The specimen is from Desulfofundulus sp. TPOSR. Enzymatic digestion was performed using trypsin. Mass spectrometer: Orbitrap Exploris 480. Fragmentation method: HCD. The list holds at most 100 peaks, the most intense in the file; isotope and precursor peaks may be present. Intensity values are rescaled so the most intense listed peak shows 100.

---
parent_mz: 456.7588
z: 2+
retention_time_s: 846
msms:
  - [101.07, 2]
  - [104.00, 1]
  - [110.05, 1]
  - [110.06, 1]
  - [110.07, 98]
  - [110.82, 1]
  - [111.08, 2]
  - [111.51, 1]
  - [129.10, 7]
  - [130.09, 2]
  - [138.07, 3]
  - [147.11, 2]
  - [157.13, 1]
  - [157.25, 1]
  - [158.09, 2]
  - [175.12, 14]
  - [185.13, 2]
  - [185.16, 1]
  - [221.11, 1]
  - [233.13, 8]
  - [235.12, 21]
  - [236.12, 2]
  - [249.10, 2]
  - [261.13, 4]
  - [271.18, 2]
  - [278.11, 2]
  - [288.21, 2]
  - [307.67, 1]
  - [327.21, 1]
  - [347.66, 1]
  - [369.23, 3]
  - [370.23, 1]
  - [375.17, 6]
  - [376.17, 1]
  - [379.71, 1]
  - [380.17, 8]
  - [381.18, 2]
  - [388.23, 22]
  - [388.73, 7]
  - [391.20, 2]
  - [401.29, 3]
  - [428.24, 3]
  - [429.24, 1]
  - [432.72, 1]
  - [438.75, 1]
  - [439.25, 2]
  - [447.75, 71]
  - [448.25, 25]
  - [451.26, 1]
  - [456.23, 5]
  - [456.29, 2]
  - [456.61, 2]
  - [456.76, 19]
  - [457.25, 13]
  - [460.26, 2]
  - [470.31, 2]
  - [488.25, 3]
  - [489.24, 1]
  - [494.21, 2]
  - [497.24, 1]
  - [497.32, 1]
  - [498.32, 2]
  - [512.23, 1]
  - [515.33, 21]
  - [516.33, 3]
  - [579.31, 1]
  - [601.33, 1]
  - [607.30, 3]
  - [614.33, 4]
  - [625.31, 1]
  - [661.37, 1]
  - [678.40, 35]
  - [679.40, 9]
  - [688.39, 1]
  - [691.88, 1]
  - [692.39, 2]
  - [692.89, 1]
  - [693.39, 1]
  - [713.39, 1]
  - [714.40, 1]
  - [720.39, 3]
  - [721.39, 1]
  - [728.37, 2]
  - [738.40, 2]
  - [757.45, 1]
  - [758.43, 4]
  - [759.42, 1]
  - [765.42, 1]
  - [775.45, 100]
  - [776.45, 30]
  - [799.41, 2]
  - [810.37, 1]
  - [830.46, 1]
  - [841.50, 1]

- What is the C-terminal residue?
  That is arginine (R).

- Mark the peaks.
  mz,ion
110.07,imm. H
111.08,imm. H isotope
158.09,y1-NH3
175.12,y1
233.13,internal PY-CO
235.12,b2
236.12,b2 isotope
261.13,internal PY
271.18,y2-NH3
278.11,internal YN
288.21,y2
375.17,internal PYN
376.17,internal PYN isotope
379.71,y6-NH3 2+
380.17,b3-H2O
381.18,b3-H2O isotope
388.23,y6 2+
388.73,y6 2+ isotope
391.20,internal YNI
401.29,y3
447.75,prec-H2O 2+
448.25,prec-H2O 2+ isotope
456.76,prec 2+
488.25,internal PYNI
494.21,b4-H2O
497.32,y4-H2O
512.23,b4
515.33,y4
516.33,y4 isotope
601.33,internal PYNII
607.30,b5-H2O
625.31,b5
661.37,y5-NH3
678.40,y5
679.40,y5 isotope
720.39,b6-H2O
721.39,b6-H2O isotope
738.40,b6
758.43,y6-NH3
759.42,y6-NH3 isotope
775.45,y6
776.45,y6 isotope

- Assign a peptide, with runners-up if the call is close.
  HPYNIIR - secure

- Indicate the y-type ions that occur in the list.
  y1, y2, y3, y4, y5 and y6.